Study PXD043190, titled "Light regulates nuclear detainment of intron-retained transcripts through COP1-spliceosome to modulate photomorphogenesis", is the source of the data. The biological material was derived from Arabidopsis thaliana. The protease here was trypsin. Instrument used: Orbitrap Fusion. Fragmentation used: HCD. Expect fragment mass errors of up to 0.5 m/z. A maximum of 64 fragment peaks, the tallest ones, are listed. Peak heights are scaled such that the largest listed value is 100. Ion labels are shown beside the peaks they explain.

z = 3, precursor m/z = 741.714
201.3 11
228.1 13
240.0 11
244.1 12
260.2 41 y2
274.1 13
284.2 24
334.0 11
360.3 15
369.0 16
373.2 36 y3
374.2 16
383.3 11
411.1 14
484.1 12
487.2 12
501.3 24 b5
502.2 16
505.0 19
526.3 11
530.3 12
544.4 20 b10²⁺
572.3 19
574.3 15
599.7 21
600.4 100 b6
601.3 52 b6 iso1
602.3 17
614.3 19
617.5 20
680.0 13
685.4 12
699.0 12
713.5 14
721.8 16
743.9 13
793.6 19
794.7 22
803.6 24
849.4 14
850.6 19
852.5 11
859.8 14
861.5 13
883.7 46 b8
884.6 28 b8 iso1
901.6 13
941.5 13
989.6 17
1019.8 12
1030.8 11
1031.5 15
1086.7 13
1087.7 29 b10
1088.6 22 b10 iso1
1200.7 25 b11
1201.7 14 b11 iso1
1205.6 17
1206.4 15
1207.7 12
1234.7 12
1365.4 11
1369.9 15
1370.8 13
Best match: KVSGEVPWFGIEQEYTLLQ (very high)
Modifications: none; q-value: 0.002; Neutral mass: 2222.120 Da